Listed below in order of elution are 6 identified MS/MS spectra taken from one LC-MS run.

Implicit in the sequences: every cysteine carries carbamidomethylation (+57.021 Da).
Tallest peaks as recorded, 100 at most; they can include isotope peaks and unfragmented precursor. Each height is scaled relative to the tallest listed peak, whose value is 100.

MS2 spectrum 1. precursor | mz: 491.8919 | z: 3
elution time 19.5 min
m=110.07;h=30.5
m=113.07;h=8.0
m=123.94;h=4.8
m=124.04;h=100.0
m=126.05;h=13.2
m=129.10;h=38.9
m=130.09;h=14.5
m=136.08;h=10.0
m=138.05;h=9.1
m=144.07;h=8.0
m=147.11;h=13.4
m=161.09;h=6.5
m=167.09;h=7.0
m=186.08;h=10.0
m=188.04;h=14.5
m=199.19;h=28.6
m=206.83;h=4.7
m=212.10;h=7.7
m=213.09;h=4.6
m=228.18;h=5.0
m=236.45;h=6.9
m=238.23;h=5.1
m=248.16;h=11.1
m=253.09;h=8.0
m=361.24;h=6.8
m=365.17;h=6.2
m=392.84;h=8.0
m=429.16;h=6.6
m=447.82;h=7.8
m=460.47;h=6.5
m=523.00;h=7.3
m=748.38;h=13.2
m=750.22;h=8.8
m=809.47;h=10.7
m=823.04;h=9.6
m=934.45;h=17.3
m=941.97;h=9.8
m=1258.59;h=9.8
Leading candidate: GM[+15.9949]PTHDASGNELTK [0.90]
PTMs: oxidation on M2 | Molecular formula: C59H96N18O24S | Share of listed intensity explained: 29% | Bonds covered: 5 of 13 | Observed mass: 1472.654 Da | Order not fixed by the main ion series: G1-H5, D6-A7, S8-E11
Peak annotations: 129.10 (y1-H2O), 110.07 (H immonium), 934.45 (y9), 130.09 (y1-NH3), 147.11 (y1), 748.38 (y7), 248.16 (y2), 361.24 (y3)

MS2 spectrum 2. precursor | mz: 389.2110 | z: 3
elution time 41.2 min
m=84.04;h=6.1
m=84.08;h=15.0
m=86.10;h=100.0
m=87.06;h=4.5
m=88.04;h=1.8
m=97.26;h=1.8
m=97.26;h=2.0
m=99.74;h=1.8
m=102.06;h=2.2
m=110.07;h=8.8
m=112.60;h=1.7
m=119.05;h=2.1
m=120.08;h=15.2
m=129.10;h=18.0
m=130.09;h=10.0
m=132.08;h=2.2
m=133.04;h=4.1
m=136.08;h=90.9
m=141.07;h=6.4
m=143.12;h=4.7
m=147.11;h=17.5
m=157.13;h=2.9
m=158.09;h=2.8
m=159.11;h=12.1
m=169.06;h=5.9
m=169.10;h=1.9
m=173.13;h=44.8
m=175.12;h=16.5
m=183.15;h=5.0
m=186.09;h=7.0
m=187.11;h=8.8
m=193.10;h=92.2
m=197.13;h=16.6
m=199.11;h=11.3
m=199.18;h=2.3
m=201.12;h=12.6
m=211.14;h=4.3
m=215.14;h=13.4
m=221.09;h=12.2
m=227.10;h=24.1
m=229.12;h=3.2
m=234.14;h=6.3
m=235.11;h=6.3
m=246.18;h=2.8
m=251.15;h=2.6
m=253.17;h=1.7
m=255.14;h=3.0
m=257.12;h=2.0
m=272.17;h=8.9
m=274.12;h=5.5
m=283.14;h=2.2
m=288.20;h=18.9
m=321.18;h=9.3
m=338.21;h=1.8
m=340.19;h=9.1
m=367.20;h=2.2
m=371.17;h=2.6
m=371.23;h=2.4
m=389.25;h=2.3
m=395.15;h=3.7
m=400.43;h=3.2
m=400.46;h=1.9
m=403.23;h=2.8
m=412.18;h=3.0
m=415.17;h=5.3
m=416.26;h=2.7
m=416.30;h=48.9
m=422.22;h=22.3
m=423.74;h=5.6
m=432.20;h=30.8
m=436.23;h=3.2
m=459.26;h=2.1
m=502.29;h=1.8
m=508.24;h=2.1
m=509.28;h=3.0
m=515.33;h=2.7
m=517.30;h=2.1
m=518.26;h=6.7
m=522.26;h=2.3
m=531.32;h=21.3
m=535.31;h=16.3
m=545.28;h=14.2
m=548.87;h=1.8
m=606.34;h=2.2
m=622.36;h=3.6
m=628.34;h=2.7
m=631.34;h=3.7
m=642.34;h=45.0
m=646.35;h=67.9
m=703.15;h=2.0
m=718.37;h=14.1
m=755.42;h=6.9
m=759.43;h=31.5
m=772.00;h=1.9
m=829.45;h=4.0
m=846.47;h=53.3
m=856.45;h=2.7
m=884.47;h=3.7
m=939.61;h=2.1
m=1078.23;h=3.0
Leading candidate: GYVSLDDLRK [0.99]
PTMs: none | Molecular formula: C51H84N14O17 | Share of listed intensity explained: 58% | Bonds covered: 7 of 9 | Observed mass: 1164.611 Da | Order not fixed by the main ion series: G1-Y2, L8-R9
Peak annotations: 86.10 (L/I immonium), 193.10 (a2), 136.08 (Y immonium), 646.35 (y5), 846.47 (y7), 416.30 (y3), 173.13 (SL-CO internal), 759.43 (y6), 531.32 (y4), 129.10 (y1-H2O), 147.11 (y1), 84.08 (K-NH3 immonium), 201.12 (SL internal), 221.09 (b2), 159.11 (VS-CO internal), 130.09 (y1-NH3), 187.11 (VS internal), 423.74 (y7²⁺), 229.12 (LD internal), 628.34 (y5-H2O), 169.10 (VS-H2O internal), 88.04 (D immonium)
Looks chimeric with: ANPEIPICPR/3 at m/z 389.54, with 175.12 (y1), 186.09 (b2), 272.17 (y2), 283.14 (b3), 412.18 (b4), 432.20 (y3), 545.28 (y4), 642.34 (y5), 755.42 (y6), 884.47 (y7)

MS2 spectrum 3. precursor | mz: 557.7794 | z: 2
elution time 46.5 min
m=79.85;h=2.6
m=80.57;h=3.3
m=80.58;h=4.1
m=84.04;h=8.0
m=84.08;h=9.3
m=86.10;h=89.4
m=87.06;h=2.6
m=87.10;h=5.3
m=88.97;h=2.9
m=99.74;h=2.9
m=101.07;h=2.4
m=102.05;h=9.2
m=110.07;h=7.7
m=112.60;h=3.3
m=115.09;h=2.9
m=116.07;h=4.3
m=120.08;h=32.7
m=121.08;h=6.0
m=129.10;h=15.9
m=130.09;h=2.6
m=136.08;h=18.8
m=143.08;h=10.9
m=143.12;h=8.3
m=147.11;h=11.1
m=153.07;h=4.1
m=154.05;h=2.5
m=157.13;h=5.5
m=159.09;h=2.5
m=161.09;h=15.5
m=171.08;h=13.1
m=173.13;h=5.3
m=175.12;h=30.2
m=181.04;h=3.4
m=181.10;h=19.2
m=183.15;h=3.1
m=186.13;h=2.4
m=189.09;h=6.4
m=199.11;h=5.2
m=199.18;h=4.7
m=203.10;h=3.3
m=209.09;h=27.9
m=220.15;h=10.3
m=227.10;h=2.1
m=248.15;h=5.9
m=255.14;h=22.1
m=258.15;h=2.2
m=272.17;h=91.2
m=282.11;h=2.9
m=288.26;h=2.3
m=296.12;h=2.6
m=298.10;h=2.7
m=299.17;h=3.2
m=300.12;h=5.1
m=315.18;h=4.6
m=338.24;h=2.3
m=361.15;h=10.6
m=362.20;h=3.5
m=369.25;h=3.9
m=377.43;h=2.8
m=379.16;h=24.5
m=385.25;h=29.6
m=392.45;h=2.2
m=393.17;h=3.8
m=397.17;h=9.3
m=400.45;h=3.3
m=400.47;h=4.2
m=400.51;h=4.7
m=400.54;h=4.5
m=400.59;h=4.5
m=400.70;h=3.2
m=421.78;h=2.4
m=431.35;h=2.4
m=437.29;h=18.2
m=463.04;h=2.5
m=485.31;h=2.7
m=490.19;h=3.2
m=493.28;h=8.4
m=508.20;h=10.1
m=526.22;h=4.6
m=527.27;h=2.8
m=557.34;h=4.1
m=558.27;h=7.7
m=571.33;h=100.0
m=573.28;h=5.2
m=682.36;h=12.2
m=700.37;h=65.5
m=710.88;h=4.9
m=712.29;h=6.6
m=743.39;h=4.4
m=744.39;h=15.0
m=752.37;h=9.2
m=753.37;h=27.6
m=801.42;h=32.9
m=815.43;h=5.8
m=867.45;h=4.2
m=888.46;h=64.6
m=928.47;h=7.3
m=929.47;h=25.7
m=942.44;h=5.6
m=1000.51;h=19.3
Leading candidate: EPSTEWIPR [0.99]
PTMs: none | Molecular formula: C50H75N13O16 | Share of listed intensity explained: 56% | Bonds covered: 7 of 8 | Observed mass: 1113.544 Da | Order not fixed by the main ion series: E1-P2
Peak annotations: 571.33 (y4), 272.17 (y2), 86.10 (L/I immonium), 700.37 (y5), 888.46 (y7), 801.42 (y6), 175.12 (y1), 385.25 (y3), 209.09 (b2-H2O), 255.14 (y2-NH3), 161.09 (ST-CO internal), 171.08 (ST-H2O internal), 682.36 (y5-H2O), 397.17 (b4-H2O), 102.05 (a1), 84.04 (E-H2O immonium), 712.29 (b6-H2O), 189.09 (ST internal), 87.10 (L/I immonium M+1), 199.11 (a2), 526.22 (b5-H2O), 296.12 (b3-H2O), 159.09 (W immonium), 227.10 (b2)

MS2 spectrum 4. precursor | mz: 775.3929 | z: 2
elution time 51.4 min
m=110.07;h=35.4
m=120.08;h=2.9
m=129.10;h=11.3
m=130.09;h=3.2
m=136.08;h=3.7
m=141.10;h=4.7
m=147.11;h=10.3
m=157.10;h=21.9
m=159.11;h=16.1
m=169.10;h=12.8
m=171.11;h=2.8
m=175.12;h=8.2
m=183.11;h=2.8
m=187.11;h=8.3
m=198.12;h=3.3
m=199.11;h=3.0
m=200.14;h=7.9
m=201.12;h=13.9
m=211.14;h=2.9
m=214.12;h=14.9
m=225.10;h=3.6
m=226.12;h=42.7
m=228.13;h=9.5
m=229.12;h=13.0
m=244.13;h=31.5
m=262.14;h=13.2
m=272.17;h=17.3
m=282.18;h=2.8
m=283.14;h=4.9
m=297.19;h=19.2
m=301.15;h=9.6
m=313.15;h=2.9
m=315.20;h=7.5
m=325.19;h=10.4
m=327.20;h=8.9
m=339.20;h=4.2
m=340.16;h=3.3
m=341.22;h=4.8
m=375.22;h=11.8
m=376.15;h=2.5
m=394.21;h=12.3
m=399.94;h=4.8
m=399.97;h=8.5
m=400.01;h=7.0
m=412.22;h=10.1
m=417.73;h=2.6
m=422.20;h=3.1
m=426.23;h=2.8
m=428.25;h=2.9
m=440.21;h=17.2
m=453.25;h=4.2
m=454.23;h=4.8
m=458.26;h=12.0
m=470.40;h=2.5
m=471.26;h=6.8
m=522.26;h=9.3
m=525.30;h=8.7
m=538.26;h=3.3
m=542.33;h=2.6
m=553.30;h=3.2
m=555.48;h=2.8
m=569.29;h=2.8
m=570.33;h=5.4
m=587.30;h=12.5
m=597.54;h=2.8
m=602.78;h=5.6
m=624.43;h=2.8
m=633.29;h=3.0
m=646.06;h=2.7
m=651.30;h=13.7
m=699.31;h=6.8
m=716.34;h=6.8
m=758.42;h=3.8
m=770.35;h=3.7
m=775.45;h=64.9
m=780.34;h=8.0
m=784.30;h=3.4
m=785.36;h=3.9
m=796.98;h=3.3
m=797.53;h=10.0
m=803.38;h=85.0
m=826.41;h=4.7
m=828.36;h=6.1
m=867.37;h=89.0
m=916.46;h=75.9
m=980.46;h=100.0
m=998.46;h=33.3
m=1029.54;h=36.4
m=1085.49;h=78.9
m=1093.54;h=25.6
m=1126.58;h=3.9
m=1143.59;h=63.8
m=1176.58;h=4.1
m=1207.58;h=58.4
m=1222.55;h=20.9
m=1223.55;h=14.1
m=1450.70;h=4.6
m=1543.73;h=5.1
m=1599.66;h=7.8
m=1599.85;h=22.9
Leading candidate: VGSVNLLSEEM[+15.9949]LDK [0.99]
PTMs: oxidation on M11 | Molecular formula: C65H112N16O25S | Share of listed intensity explained: 56% | Bonds covered: 13 of 13 | Organism: Schistosoma mansoni | Observed mass: 1548.771 Da | Order not fixed by the main ion series: none
Peak annotations: 980.46 (y8), 867.37 (y7), 803.38 (y7-CH4SO), 916.46 (y8-CH4SO), 1143.59 (y10-CH4SO), 1207.58 (y10), 226.12 (b3-H2O), 1029.54 (y9-CH4SO), 244.13 (b3), 1093.54 (y9), 157.10 (b2), 440.21 (b5-NH3), 651.30 (y5), 262.14 (y2), 587.30 (y5-CH4SO), 458.26 (y4-CH4SO), 375.22 (y3), 129.10 (a2), 325.19 (b4-H2O), 147.11 (y1), 301.15 (SVN internal), 522.26 (y4), 327.20 (VNL internal), 780.34 (y6), 570.33 (b6), 283.14 (SVN-H2O internal), 341.22 (NLL internal), 1450.70 (y13), 538.26 (y9-H2O²⁺), 553.30 (b6-NH3), 130.09 (y1-NH3), 633.29 (y5-H2O), 428.25 (NLLS internal), 542.33 (a6), 376.15 (M[+15.9949]LD internal)

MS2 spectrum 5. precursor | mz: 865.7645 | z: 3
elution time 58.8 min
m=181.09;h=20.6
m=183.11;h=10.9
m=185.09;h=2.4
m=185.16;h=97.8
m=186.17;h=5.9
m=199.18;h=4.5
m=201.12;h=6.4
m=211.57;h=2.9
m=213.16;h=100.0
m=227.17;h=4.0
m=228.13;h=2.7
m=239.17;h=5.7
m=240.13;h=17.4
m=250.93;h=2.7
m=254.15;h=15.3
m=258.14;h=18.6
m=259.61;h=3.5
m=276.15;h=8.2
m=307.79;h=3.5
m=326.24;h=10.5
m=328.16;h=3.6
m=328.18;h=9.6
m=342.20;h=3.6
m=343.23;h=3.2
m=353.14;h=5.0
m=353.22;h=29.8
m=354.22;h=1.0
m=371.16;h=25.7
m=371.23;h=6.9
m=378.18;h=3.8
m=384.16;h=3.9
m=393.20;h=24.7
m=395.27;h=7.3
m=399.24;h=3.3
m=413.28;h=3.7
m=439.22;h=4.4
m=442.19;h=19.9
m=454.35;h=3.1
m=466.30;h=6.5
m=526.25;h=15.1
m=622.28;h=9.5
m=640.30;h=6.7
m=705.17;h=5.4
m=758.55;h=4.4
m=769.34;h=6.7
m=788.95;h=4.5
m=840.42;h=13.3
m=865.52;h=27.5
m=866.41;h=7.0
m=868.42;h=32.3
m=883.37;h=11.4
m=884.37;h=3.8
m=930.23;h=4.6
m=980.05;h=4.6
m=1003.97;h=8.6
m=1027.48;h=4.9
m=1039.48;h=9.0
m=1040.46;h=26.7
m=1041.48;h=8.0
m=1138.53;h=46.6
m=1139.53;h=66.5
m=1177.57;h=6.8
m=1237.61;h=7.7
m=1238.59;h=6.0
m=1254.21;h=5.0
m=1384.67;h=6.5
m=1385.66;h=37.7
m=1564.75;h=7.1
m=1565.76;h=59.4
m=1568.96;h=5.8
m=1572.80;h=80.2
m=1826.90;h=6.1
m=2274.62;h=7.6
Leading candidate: APNEEVSLTNRVFFNPKDFNEK [0.90]
PTMs: none | Molecular formula: C116H175N31O37 | Share of listed intensity explained: 11% | Bonds covered: 6 of 21 | Organism: Schistosoma mansoni | Observed mass: 2594.272 Da | Order not fixed by the main ion series: A1-V6, S7-L8, T9-R11, V12-F13, F14-N15, P16-N20, E21-K22
Peak annotations: 1138.53 (y9), 258.14 (y2-H2O), 840.42 (b8), 622.28 (b6-H2O), 276.15 (y2), 640.30 (b6), 1384.67 (y11), 439.22 (y7²⁺)

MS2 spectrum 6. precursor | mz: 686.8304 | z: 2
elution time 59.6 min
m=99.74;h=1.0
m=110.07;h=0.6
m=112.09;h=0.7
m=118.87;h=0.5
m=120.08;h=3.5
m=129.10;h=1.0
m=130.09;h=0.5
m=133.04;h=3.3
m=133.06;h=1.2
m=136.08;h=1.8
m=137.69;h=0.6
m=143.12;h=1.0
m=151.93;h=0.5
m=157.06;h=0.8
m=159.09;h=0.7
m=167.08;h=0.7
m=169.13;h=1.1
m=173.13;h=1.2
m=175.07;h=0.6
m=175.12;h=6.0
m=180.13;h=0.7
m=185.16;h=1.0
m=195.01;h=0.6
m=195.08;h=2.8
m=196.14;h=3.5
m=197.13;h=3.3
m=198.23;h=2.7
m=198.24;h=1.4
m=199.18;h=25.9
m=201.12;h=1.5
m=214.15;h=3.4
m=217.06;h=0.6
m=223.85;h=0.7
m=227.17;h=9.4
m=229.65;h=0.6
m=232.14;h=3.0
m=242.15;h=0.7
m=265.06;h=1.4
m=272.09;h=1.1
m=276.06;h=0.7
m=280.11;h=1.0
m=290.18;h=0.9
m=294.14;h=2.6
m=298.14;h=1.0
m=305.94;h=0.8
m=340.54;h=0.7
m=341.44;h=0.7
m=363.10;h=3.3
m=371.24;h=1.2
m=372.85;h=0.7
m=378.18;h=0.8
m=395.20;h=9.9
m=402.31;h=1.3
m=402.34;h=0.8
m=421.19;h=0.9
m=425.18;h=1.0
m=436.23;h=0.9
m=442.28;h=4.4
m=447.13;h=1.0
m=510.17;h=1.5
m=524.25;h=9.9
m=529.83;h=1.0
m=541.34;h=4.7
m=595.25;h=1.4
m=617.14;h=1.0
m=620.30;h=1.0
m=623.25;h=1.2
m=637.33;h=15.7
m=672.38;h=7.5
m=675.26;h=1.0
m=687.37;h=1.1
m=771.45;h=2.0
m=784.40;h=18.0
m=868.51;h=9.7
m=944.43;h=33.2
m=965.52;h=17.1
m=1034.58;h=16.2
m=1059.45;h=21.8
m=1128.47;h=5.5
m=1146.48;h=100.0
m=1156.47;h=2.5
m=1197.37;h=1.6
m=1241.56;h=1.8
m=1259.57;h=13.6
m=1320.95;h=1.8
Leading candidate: ILSDCFLEYGR [0.99]
PTMs: only the fixed ones | Molecular formula: C61H93N15O19S | Share of listed intensity explained: 70% | Bonds covered: 10 of 10 | Organism: Schistosoma mansoni | Observed mass: 1371.646 Da | Order not fixed by the main ion series: none
Peak annotations: 1146.48 (y9), 944.43 (y7), 199.18 (a2), 1059.45 (y8), 784.40 (y6), 637.33 (y5), 1259.57 (y10), 395.20 (y3), 524.25 (y4), 227.17 (b2), 175.12 (y1), 1128.47 (y9-H2O), 120.08 (F immonium), 363.10 (SDC internal), 133.04 (C(cam) immonium), 232.14 (y2), 136.08 (Y immonium), 1241.56 (y10-H2O), 510.17 (SDCF internal), 201.12 (LS internal), 173.13 (LS-CO internal), 620.30 (y5-NH3), 421.19 (CFL internal), 378.18 (y3-NH3), 112.09 (R-NH3 immonium), 276.06 (DC internal)

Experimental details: Organism: Schistosoma mansoni. The proteins were cleaved with trypsin. These spectra were measured on Q Exactive HF.